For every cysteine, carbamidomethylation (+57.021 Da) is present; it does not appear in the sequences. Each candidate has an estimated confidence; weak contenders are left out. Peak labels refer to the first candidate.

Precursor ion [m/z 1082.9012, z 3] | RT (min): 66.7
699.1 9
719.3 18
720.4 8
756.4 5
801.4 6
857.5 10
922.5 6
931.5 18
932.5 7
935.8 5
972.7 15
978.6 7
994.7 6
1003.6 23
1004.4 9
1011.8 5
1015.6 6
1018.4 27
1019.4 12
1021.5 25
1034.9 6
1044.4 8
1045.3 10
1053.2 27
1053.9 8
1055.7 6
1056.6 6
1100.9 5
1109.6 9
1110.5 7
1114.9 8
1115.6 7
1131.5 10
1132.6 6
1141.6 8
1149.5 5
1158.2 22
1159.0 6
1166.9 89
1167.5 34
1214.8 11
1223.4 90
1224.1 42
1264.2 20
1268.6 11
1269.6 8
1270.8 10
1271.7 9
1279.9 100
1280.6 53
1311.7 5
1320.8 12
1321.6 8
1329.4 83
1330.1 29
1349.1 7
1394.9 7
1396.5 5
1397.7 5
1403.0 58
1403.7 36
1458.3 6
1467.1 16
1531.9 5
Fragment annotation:
719.3: y6
931.5: y8 +PD
1018.4: y9 +S
1131.5: y10 +L
1268.6: y11 +H
699.1: y12++ +K
756.4: y13++ +D
857.5: y15++ +TT
1003.6: y17++ +YE
1053.2: y18++ +V
1109.6: y19++ +L
1166.9: y20++ +N
1223.4: y21++ +L
1279.9: y22++ +L
1329.4: y23++ +V
1403.0: y24++ +F
1467.1: y25++ +Q
1021.5: y26+++ +E
801.4: b7
1141.6: b10 +LNL
1403.7: b12 +VY
1158.2: b20++
1264.2: b22++ +PD
1270.8: y22-H2O++
720.4: y6 13C
932.5: y8 13C
1019.4: y9 13C
1132.6: y10 13C
1269.6: y11 13C
Likeliest peptide: LAEQFVLLNLVYETTDKHLSPDGQYVPR selected as M+1
P(correct): 90%
Modifications: none | Calculated monoisotopic mass: 3244.6768 Da | Intensity explained: 67% | Cleavages seen: 19 of 27 | Organism: Homo sapiens

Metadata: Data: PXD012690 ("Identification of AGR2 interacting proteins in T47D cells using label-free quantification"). organism=Homo sapiens. Recorded for this sample: strain: T47D; material: cell lysate pull-down eluate; medium: DMEM high glucose with 10% fetal bovine serum. Peptides were generated by digestion with trypsin. Note that the data were acquired on LTQ Orbitrap Velos with CID fragmentation. Low-resolution MS/MS; allow 0.5 m/z on fragment masses.